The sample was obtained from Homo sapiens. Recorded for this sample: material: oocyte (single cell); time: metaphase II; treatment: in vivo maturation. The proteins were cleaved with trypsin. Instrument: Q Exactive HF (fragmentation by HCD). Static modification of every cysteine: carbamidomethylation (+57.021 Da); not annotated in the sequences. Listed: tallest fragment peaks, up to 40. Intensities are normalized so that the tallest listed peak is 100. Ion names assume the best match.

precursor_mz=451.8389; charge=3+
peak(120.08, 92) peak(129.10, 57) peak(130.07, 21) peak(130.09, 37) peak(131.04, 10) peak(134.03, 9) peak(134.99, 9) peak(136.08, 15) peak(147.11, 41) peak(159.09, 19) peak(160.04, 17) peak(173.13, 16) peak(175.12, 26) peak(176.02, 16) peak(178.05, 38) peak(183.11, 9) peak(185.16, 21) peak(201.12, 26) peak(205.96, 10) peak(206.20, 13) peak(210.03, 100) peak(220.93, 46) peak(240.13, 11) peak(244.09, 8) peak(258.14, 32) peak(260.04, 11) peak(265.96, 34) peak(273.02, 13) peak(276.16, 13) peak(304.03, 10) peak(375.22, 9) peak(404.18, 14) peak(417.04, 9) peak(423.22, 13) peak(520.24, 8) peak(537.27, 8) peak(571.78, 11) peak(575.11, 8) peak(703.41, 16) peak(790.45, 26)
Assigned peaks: 120.08 -> imm. F | 129.10 -> y1-H2O | 147.11 -> y1 | 130.09 -> y1-NH3 | 258.14 -> y2-H2O | 276.16 -> y2 | 423.22 -> y3 | 537.27 -> y4 | 520.24 -> y4-NH3 | 575.11 -> b4
Potential peptides: {"MNEFLENFEK plus an iron(III) ion in place of three protons (+52.911 Da), site not determined": "fairly confident, 90%"}
Protein match: Protein NipSnap homolog 3A (NIPSNAP3A, Q9UFN0) | Protein's organism: Homo sapiens